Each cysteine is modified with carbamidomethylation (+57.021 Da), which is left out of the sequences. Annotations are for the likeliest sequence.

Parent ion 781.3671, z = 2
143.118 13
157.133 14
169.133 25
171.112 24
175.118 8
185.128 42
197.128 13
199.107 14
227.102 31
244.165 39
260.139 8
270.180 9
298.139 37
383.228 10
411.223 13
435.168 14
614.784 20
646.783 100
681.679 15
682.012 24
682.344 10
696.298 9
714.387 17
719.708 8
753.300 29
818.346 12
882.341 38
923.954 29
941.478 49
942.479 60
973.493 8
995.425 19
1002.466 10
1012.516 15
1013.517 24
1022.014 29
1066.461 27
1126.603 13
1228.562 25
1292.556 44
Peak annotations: 175.12 y1 +R, 753.30 y7, 882.34 y8 +E, 995.43 y9 +I, 1066.46 y10 +A, 1292.56 y12 +PE, 646.78 y12²⁺, 171.11 b2 +GL, 270.18 b3 +V, 818.35 y8-CH4SO, 1002.47 y10-CH4SO, 1228.56 y12-CH4SO, 614.78 y12-CH4SO²⁺, 143.12 a2, 298.14 int(PEA), 411.22 int(PEAI)
Putative peptide: GLVPEAIEGGM(ox)EGMR
Confidence: low
Other possibilities: GLVPEAIEGGMEGM(ox)R, low
Same sequence; the site is what is uncertain.
Organism: Marchantia polymorpha

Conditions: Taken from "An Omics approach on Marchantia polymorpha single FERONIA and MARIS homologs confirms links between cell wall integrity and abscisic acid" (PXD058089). Sampled organism(s): Marchantia polymorpha. Experimental condition: run type: fraction series; material: thallus with rhizoids; pooled conditions: Tak-1, Tak-2, Mpfer-1, Mpmri-1; extract: strong cation exchange fractionation; fraction: SCX fraction 6. Digest: trypsin. The peptide ions were fragmented by HCD; the mass spectrometer was Q Exactive Plus.